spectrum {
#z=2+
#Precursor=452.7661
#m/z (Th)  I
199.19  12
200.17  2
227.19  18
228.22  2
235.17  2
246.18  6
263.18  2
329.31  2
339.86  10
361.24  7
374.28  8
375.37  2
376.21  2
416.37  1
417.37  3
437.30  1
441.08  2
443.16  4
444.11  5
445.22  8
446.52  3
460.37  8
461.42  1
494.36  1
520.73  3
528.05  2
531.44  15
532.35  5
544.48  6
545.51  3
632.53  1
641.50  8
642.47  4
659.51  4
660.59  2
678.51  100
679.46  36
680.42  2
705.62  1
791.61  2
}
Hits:
  LLFAVDAR (0.99)
Elemental formula: C42H69N11O11; Error: -0.2 ppm; Explained intensity: 88%; Cleavages seen: 5 of 7; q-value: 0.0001; Residues whose order the peaks leave open: A7-R8
Peaks accounted for:
- 246.18: y2 +AR
- 361.24: y3 +D
- 460.37: y4 +V
- 531.44: y5 +A
- 678.51: y6 +F
- 339.86: y6++
- 227.19: b2 +LL
- 374.28: b3 +F
- 445.22: b4 +A
- 544.48: b5 +V
- 659.51: b6 +D
- 443.16: y4-NH3
- 641.50: b6-H2O
- 199.19: a2
- 417.37: a4
- 375.37: b3 13C
- 461.42: y4 13C
- 532.35: y5 13C
- 545.51: b5 13C
- 642.47: b6-H2O 13C
- 660.59: b6 13C
- 679.46: y6 13C

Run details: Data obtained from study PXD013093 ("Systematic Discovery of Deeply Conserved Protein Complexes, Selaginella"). This sample is of Selaginella moellendorffii origin. Conditions of this sample: run type: fraction series; material: green tissue; extract: native protein extract, size exclusion chromatography; fraction: SEC fraction 26. The proteins were cleaved with trypsin. The instrument used was Orbitrap Fusion Lumos. Fragment m/z values are accurate only to about 0.5.